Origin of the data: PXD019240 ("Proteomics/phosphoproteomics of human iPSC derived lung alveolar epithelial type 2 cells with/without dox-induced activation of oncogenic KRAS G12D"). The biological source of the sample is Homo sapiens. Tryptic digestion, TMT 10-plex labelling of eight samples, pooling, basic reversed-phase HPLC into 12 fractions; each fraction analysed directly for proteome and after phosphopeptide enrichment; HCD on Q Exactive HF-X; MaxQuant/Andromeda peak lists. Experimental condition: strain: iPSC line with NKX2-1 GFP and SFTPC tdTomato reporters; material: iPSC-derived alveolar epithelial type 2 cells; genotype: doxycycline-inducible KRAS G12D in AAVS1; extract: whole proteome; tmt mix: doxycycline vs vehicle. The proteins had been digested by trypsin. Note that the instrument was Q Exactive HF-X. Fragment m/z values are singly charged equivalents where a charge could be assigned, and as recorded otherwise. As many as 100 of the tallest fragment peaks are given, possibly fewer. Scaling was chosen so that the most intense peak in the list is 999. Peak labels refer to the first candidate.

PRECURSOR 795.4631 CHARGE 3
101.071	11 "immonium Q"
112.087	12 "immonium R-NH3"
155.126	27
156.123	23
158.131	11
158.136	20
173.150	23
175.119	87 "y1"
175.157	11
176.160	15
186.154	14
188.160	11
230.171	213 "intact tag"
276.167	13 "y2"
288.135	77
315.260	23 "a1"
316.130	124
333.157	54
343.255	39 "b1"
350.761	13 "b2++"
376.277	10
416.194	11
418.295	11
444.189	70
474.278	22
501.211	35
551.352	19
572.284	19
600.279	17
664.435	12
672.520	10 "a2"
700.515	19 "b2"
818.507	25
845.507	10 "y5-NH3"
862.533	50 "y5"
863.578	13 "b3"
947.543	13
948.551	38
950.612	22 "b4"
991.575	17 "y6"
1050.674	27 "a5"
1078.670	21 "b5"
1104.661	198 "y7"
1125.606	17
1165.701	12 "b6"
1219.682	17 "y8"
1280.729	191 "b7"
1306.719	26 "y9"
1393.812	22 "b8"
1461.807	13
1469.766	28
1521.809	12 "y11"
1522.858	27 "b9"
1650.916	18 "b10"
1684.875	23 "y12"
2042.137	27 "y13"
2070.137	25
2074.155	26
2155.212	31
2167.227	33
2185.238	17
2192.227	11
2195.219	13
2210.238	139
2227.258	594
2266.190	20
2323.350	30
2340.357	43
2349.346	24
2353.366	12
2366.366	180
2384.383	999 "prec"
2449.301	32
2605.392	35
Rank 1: [TMT6plex]-LK[TMT6plex]YSQSDLEQTK[TMT6plex]TR
Conf.: 0.99
Mods: a TMT 6/10/11-plex tag on the N-terminus, a TMT 6/10/11-plex tag on K2 and a TMT 6/10/11-plex tag on K12
Formula: C96[13C]12H181N24[15N]3O32
Calculated mass: 2383.3680 Da
Precursor error: -0.2 ppm
Matched intensity: 52%
Bonds covered: 12 of 13
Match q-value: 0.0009
From protein: Structural maintenance of chromosomes protein 1A (SMC1A, Q14683)
Taxon: Homo sapiens
Order not shown by the fragments: T11-K12